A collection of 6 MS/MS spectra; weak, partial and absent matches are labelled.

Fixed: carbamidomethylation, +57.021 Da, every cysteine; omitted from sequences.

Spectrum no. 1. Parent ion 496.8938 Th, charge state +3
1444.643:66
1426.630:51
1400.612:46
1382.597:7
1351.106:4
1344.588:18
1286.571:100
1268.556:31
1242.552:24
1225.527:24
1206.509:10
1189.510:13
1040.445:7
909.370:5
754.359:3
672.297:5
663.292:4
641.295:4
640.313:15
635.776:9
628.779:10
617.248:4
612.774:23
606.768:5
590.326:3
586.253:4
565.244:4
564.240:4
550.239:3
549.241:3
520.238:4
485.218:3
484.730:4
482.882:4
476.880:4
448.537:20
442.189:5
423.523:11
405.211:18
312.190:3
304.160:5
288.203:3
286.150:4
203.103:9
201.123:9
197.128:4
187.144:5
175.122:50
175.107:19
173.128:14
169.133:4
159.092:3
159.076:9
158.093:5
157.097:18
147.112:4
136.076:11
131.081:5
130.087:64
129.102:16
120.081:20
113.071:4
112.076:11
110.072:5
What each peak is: none
Peptide matches: unidentified

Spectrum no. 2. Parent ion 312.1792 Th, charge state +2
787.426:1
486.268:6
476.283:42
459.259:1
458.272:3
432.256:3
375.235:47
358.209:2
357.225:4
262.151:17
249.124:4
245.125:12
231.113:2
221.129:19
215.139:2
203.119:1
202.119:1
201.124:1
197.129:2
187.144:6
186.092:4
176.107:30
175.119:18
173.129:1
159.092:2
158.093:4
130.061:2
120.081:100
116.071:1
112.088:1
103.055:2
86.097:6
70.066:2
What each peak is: none
Peptide matches: unknown

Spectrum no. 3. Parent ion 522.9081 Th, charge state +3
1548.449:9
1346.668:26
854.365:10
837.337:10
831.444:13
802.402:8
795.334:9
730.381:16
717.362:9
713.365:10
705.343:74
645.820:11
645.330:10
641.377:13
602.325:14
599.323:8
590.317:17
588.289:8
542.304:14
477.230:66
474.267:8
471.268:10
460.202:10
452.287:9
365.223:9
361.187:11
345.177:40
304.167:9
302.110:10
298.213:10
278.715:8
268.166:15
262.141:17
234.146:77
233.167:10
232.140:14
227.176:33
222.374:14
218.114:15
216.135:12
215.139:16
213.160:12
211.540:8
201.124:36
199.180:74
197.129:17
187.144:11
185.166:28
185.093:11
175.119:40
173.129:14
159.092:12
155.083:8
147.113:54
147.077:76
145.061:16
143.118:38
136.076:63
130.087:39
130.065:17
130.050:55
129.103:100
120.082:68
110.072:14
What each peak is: none
Peptide matches: no peptide assigned

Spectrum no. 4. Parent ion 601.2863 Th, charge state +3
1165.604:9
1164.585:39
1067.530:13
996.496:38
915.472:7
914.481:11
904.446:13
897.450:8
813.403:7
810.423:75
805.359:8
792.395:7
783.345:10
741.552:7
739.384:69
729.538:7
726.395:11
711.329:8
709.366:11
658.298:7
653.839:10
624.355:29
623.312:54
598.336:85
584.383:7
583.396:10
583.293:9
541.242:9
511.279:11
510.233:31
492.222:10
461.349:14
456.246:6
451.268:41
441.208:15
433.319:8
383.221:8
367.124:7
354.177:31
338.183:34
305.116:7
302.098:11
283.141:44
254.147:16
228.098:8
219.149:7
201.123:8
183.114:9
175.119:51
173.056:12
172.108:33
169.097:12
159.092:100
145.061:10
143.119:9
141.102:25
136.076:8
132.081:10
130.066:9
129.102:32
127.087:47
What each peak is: none
Peptide matches: not identified

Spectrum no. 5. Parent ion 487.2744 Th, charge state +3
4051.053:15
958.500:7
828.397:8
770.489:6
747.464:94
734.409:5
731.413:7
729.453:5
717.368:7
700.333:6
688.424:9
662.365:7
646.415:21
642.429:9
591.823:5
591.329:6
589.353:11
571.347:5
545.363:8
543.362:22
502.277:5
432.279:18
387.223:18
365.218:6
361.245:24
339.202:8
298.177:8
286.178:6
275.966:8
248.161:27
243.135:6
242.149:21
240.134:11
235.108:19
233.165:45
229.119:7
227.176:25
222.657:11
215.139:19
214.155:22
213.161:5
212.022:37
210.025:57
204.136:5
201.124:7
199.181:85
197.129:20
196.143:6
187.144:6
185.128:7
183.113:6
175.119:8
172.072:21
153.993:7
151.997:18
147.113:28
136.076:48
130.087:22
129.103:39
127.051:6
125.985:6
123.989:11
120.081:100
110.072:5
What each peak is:
y1 147.113
y3 365.218
y3^2 183.113
y4 502.277
y6 717.368
y1-18 129.103
y1-17 130.087
y2-17 201.124
y7-17 828.397
y10-18^2 591.329
y10-17^2 591.823
a2 233.165
immonium H 110.072
immonium F 120.081
Peptide matches:
  FIQLLQQSHFAK (90%)

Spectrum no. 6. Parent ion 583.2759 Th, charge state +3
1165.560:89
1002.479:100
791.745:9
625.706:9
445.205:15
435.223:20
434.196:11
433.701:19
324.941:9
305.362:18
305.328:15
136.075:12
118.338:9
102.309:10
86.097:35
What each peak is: none
Peptide matches: unidentified

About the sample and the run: Biological source: Verticillium dahliae JR2. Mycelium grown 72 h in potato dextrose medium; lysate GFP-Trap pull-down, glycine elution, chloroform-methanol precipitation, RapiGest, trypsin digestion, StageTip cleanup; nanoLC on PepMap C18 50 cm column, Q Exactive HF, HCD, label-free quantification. Protease used: trypsin. Source instrument: Q Exactive HF. Processing: isotope clusters collapsed and converted to charge 1; other peaks left as measured.